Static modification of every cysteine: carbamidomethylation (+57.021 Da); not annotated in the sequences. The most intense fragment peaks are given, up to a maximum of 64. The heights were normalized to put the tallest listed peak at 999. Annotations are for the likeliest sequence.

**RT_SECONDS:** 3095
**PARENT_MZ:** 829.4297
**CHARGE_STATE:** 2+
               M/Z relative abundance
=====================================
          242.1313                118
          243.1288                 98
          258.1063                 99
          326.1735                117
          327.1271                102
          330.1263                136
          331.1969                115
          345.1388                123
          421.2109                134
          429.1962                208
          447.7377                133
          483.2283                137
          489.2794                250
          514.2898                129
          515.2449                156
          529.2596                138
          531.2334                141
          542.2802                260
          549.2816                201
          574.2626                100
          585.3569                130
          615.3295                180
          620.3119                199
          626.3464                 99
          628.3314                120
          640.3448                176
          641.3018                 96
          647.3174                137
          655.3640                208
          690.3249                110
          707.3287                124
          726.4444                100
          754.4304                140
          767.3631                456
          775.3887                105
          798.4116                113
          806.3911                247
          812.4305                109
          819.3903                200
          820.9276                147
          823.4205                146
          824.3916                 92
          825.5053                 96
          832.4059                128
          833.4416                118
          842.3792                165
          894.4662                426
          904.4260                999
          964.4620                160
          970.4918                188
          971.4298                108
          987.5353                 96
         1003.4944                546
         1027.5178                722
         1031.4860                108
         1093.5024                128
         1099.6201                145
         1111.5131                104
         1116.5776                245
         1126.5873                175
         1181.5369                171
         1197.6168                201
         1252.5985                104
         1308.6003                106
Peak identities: y4 = 489.2794 | y6 = 767.3631 | y7 = 904.4260 | y8 = 1003.4944 | y9 = 1116.5776 | y10^2+ = 615.3295 | b4 = 429.1962 | b5 = 542.2802 | b6 = 655.3640 | b7 = 754.4304
Candidates, best first:
1) ALEDLLVHYDNTVR [0.90]
Molecular formula: C73H116N20O24; Theoretical neutral mass: 1656.8471 Da; Precursor mass error: -1.4 ppm; Residues the ladder does not order: A1-D4, Y9-D10, N11-R14
Likely also present: ISGAEAVGFFQGSGLSK (2+), giving b6 = 529.2596 | b7 = 628.3314 | y9 = 970.4918 | y10 = 1027.5178 | y11 = 1126.5873 | y12 = 1197.6168

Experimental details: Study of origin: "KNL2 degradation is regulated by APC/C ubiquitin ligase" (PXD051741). Taxon: Arabidopsis thaliana. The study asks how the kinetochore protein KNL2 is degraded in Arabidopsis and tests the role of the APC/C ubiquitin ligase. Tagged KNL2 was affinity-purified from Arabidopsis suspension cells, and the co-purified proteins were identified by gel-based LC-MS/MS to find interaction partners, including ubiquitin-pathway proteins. Experimental condition: extract: IgG bead affinity purification, in-gel tryptic digest. Enzyme used for proteolysis: trypsin. Acquired on maXis.